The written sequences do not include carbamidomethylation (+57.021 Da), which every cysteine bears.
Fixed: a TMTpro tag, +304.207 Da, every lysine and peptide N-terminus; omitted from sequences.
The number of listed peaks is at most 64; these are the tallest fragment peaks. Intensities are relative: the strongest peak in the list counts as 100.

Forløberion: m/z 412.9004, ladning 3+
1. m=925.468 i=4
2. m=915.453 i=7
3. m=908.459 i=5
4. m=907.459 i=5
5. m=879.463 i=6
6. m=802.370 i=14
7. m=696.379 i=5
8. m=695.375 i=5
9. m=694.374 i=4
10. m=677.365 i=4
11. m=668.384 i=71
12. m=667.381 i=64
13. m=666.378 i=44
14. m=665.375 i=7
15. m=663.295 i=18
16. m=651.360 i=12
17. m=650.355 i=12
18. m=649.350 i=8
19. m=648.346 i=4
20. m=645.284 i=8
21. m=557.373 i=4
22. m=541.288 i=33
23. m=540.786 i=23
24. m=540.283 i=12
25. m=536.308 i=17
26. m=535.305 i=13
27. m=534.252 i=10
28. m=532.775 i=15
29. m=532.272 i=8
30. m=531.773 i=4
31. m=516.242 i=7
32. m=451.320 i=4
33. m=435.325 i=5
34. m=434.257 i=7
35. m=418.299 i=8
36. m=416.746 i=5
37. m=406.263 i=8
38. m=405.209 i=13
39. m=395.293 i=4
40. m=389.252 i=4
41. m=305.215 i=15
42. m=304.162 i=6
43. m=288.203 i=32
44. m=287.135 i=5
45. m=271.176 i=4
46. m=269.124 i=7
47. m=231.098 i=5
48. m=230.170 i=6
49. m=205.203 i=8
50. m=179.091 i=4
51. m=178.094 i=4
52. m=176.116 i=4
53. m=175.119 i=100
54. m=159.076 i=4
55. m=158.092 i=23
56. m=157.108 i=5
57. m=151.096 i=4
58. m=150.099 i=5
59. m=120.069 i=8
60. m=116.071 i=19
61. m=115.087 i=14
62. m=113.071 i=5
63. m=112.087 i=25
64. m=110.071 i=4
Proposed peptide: LREETER (0.99)
PTMs: only the fixed ones; Formula: C45[13C]7H90N14[15N]2O18; Precursor error: -0.1 ppm; Bonds covered: 6 of 6
Fragment assignments:
- 112.087: imm R-17
- 157.108: y1-18
- 158.092: y1-17
- 175.119: y1
- 287.135: y2-17
- 304.162: y2
- 305.215: whole tag
- 405.209: y3
- 416.746: b4^2+
- 418.299: b1
- 516.242: y4-18
- 534.252: y4
- 557.373: b2-17
- 645.284: y5-18
- 663.295: y5
- 802.370: y6-17

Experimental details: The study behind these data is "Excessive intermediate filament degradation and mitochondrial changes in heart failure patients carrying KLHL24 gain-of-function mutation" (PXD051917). Organism: Homo sapiens. Digestion protease: trypsin. Fragmentation was carried out by HCD, with Orbitrap Exploris 480 as the instrument.